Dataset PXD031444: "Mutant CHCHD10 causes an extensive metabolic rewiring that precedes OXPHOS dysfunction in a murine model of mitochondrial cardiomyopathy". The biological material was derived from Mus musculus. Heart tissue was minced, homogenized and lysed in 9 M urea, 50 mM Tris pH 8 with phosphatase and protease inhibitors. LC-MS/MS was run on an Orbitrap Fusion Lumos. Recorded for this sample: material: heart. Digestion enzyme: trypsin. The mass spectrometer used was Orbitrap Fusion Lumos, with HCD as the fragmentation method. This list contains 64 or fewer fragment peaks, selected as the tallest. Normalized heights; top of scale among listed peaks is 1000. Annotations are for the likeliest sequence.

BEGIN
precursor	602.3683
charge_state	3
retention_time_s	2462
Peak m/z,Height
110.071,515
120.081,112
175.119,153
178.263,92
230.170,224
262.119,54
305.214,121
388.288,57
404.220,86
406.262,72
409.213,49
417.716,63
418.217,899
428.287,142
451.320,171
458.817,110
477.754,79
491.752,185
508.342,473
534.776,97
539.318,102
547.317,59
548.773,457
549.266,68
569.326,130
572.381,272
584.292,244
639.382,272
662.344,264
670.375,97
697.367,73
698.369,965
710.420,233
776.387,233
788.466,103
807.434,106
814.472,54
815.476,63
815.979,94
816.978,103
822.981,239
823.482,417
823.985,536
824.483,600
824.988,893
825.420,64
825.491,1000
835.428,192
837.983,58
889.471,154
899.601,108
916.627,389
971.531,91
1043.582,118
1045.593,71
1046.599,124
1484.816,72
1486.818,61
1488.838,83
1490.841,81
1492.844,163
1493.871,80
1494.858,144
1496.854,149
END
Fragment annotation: y1 = 175.12 | whole tag = 305.21 | y5++ = 458.82 | b3 = 547.32 | y7++ = 572.38 | b4 = 662.34 | b5 = 776.39 | b6 = 889.47 | y5-NH3 = 899.60 | y5 = 916.63
Top hit: [TMTpro]-GGQDNIPVLK[TMTpro]R
Confidence in the match: 0.90
Mods: a TMTpro tag on the N-terminus and a TMTpro tag on K10 | Molecular formula: C67[13C]14H139N19[15N]4O22 | Monoisotopic mass: 1804.0816 Da | Precursor error: +0.8 ppm | Share of listed intensity explained: 14% | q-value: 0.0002 | Precursor neutral mass: 1804.083 Da | Order not fixed by the main ion series: G1-Q3, P7-K10